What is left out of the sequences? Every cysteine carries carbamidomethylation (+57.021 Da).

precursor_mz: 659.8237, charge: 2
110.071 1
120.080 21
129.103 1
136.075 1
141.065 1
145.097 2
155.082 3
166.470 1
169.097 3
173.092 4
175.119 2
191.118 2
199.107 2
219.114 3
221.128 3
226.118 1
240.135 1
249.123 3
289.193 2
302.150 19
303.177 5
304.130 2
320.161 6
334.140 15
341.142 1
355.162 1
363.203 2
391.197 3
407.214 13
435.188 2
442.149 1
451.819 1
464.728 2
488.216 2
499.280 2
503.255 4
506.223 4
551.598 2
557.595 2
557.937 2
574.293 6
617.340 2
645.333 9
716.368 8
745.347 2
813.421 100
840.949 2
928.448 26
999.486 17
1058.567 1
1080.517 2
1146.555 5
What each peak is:
- 175.119: y1 +R
- 303.177: y3 +AG
- 503.255: y5 +AE
- 574.293: y6 +A
- 645.333: y7 +A
- 716.368: y8 +A
- 813.421: y9 +P
- 407.214: y9++
- 928.448: y10 +D
- 464.728: y10++
- 999.486: y11 +A
- 1146.555: y12 +F
- 173.092: b2 +AT
- 320.161: b3 +F
- 391.197: b4 +A
- 506.223: b5 +D
- 745.347: b8 +PAA
- 155.082: b2-H2O
- 302.150: b3-H2O
- 488.216: b5-H2O
- 145.097: a2
- 363.203: a4
- 169.097: PA internal
- 191.118: FA-CO internal
- 219.114: FA internal
- 221.128: TF-CO internal
- 240.135: PAA internal
- 249.123: TF internal
- 334.140: FAD internal
- 355.162: ADPA internal
- 435.188: TFAD internal
- 120.080: immonium F
Candidate: ATFADPAAAAEAGR - 0.99
Modified residues: none
Molecular formula: C56H87N17O20
Calculated monoisotopic mass: 1317.6313 Da
Precursor error: +1.2 ppm
Cleavages seen: 10 of 13
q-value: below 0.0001
Source protein: Uncharacterized protein (TGME49_201140, S8F9Q8)
Protein's organism: Toxoplasma gondii
Measured neutral mass: 1317.633 Da

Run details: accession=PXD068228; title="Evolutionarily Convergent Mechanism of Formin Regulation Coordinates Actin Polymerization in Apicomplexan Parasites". The biological material was derived from Toxoplasma gondii ME49. Experimental condition: strain: ME49; extract: in-gel tryptic digest. The proteins underwent trypsin digestion. The instrument used was Orbitrap Eclipse.